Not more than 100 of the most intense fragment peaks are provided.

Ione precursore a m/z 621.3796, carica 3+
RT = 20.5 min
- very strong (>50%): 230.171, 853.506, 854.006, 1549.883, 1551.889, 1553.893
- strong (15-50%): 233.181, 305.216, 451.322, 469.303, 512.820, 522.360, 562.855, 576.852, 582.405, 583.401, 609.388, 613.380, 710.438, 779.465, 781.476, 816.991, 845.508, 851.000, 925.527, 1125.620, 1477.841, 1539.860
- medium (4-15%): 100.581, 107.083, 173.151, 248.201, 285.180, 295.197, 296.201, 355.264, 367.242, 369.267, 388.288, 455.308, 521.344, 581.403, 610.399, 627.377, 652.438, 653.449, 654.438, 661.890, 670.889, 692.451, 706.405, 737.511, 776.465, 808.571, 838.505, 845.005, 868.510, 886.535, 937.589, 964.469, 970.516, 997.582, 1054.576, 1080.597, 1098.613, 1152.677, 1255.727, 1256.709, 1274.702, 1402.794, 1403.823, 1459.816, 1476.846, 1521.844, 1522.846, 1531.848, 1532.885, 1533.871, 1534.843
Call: [TMTpro]-K[TMTpro]AESQTSAK[TMTpro] 0.99
PTMs: a TMTpro tag on the N-terminus, a TMTpro tag on K1 and a TMTpro tag on K9; Share of listed intensity explained: 25%; Protein match: G protein-regulated inducer of neurite outgrowth 1 (Gprin1, Q3UNH4)
Identified fragments:
m/z 305.216: tag ion
m/z 369.267: b1++
m/z 451.322: y1
m/z 469.303: b3++
m/z 512.820: b4++
m/z 522.360: y2
m/z 576.852: b5++
m/z 609.388: y3
m/z 627.377: b6++
m/z 661.890: b7-H2O++
m/z 670.889: b7++
m/z 706.405: b8++
m/z 710.438: y4
m/z 737.511: b1
m/z 838.505: y5
m/z 925.527: y6
m/z 937.589: b3
m/z 1054.576: y7
m/z 1125.620: y8
m/z 1152.677: b5

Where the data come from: Sample from Mus musculus. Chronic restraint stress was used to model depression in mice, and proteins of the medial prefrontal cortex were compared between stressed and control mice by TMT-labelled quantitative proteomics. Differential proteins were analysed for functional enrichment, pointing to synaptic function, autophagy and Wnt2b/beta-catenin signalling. Digestion: trypsin. Recorded on Orbitrap Fusion Lumos.